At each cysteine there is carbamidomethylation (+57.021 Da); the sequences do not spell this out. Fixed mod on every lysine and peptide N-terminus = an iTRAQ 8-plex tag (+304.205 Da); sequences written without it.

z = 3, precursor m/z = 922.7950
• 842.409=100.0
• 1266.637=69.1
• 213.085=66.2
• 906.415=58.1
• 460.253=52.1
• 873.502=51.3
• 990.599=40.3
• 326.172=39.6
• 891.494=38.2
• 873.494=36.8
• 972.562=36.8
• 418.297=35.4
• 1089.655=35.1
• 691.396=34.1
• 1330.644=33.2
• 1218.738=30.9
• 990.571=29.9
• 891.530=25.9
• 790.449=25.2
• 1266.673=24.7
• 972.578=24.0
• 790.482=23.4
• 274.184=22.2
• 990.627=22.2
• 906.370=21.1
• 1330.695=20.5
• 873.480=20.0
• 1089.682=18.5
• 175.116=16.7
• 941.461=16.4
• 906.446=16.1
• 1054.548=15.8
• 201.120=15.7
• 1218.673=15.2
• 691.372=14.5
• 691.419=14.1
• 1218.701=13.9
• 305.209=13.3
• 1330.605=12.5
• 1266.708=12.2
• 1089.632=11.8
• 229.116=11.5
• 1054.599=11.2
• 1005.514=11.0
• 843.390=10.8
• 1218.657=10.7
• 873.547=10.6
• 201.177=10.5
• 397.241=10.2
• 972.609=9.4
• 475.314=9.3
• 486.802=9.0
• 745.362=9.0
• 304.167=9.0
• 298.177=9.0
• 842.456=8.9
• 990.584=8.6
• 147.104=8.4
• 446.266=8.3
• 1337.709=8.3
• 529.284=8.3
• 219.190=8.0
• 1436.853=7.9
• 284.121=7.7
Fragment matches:
175.116	y1
274.184	y2
460.253	y4
906.415	y8
1330.644	y12
418.297	b1
475.314	b2
691.396	b4
790.449	b5
891.494	b6
990.584	b7
1089.655	b8
1218.701	b9
1054.548	y10-CH4SO
1266.637	y12-CH4SO
873.502	b6-H2O
972.562	b7-H2O
326.172	internal-PDI
Best match: IGSEVTVVEFAPDIVPSM(ox)DGEVR (very strong)
Elemental formula: C114[13C]7H196N29[15N]O41S | Monoisotopic mass: 2765.4100 Da | Intensity explained: 41% | Observed mass: 2765.363 Da | Stretches of unproven order: S3-E4, F10-A11, P12-V15, P16-D19, G20-E21

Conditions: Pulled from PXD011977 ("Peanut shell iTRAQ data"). The sample comes from Arachis hypogaea. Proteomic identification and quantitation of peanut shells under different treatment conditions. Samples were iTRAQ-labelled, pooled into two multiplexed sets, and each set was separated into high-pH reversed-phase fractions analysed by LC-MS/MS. Conditions of this sample: run type: fraction series; material: shell; extract: high-pH reversed-phase peptide fraction; itraq channels: mixed treatment conditions. Protein digestion was performed with trypsin. Instrument: TripleTOF 5600.